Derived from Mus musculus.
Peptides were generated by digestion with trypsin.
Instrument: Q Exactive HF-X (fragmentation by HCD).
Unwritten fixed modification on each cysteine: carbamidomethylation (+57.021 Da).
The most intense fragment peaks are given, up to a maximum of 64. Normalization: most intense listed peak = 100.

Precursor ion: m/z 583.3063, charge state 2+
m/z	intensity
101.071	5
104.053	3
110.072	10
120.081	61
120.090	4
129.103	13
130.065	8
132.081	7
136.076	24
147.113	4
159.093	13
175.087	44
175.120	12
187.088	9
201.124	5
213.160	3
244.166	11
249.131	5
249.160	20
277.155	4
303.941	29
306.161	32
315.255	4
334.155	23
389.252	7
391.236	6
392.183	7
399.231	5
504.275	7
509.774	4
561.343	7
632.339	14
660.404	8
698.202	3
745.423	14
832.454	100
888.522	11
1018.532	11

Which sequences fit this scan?
FWSLQDLTR (prob. 99%)

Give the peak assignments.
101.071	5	immonium Q
104.053	3	?
110.072	10	?
120.081	61	immonium F
120.090	4	?
129.103	13	?
130.065	8	?
132.081	7	?
136.076	24	?
147.113	4	?
159.093	13	immonium W
175.087	44	?
175.120	12	y(1)
187.088	9	?
201.124	5	internal SL
213.160	3	?
244.166	11	?
249.131	5	?
249.160	20	?
277.155	4	?
303.941	29	?
306.161	32	a(2)
315.255	4	?
334.155	23	b(2)
389.252	7	y(3)
391.236	6	?
392.183	7	?
399.231	5	?
504.275	7	y(4)
509.774	4	y(8)²⁺
561.343	7	?
632.339	14	y(5)
660.404	8	?
698.202	3	?
745.423	14	y(6)
832.454	100	y(7)
888.522	11	?
1018.532	11	y(8)
Likely co-fragmented peptide: LYDIVAVFPK (2+), giving y(1) 147.113, y(2) 244.166, b(2) 277.155, y(3) 391.236, b(3) 392.183, y(5) 561.343, y(8) 888.522